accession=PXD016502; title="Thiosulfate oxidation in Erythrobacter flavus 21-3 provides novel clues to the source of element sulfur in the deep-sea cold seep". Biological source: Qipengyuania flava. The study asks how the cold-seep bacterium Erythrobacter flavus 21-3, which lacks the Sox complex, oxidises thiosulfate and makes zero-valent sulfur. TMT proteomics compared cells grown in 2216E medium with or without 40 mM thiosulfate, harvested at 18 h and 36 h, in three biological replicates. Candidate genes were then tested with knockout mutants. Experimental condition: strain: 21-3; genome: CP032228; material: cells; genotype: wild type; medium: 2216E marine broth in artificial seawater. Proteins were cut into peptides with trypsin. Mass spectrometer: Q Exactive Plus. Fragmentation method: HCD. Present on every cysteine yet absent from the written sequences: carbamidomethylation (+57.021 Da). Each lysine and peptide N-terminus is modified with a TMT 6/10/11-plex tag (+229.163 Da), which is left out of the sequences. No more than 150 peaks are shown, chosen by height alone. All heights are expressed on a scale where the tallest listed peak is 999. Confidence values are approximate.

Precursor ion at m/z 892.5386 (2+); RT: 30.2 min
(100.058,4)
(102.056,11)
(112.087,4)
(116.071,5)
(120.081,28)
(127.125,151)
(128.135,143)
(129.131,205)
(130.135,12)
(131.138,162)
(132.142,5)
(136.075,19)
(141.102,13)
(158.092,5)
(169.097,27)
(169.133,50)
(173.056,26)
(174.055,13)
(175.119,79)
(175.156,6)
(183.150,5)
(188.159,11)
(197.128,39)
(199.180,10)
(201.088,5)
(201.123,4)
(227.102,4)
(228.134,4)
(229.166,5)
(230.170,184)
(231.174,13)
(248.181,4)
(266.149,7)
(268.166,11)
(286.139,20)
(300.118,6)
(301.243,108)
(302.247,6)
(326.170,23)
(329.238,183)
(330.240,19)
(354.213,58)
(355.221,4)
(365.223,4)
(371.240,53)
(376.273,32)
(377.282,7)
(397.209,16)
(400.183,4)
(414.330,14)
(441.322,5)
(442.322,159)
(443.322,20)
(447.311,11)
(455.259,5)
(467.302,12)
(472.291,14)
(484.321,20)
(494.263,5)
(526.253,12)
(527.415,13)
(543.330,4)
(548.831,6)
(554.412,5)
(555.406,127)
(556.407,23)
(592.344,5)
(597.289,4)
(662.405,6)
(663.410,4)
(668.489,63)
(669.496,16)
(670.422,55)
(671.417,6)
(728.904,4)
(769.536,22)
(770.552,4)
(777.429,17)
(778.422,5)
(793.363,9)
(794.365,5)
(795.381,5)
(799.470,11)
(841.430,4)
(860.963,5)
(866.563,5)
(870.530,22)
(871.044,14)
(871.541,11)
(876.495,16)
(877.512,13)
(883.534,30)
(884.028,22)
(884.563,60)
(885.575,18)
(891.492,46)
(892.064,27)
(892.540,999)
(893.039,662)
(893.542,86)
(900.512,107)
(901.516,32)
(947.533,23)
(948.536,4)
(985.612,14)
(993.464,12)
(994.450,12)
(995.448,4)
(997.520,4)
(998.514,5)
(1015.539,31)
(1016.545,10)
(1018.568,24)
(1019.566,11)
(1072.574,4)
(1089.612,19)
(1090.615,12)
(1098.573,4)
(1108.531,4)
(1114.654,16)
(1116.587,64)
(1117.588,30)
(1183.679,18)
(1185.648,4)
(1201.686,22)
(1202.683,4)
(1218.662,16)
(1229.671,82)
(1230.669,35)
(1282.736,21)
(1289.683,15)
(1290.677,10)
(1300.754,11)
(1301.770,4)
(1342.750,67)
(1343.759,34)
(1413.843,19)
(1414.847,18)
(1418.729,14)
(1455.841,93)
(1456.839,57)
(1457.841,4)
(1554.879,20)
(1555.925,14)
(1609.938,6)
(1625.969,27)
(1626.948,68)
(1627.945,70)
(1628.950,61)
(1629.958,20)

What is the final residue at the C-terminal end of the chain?
That is arginine (R).

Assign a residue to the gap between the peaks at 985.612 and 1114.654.
Gap: 129.042 | Match: glutamate (E) | Residue mass: 129.043

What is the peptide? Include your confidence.
VLLLTDTESVLPVR [99%]

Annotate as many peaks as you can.
102.056: imm. E
112.087: imm. R-NH3
127.125: tag reporter
128.135: tag reporter
129.131: tag reporter
130.135: tag reporter
131.138: tag reporter
132.142: tag reporter isotope
158.092: y1-NH3
169.133: PV-CO internal
175.119: y1
197.128: PV internal
230.170: cleaved tag
231.174: cleaved tag isotope
301.243: a1
302.247: a1 isotope
329.238: b1
330.240: b1 isotope
354.213: y3-NH3
371.240: y3
414.330: a2
442.322: b2
443.322: b2 isotope
484.321: y4
527.415: a3
555.406: b3
556.407: b3 isotope
668.489: b4
669.496: b4 isotope
670.422: y6
769.536: b5
799.470: y7
883.534: parent-H2O++
884.563: b6
892.540: parent++
893.039: parent++ isotope
893.542: parent++ 2nd isotope
900.512: y8
901.516: y8 isotope
985.612: b7
997.520: y9-H2O
998.514: y9-NH3
1015.539: y9
1016.545: y9 isotope
1098.573: y10-H2O
1114.654: b8
1116.587: y10
1117.588: y10 isotope
1183.679: b9-H2O
1201.686: b9
1202.683: b9 isotope
1229.671: y11
1230.669: y11 isotope
1282.736: b10-H2O
1300.754: b10
1342.750: y12
1343.759: y12 isotope
1413.843: b11
1414.847: b11 isotope
1455.841: y13
1456.839: y13 isotope
1457.841: y13 2nd isotope

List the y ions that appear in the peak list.
y1, y3, y4, y6, y7, y8, y9, y10, y11, y12 and y13.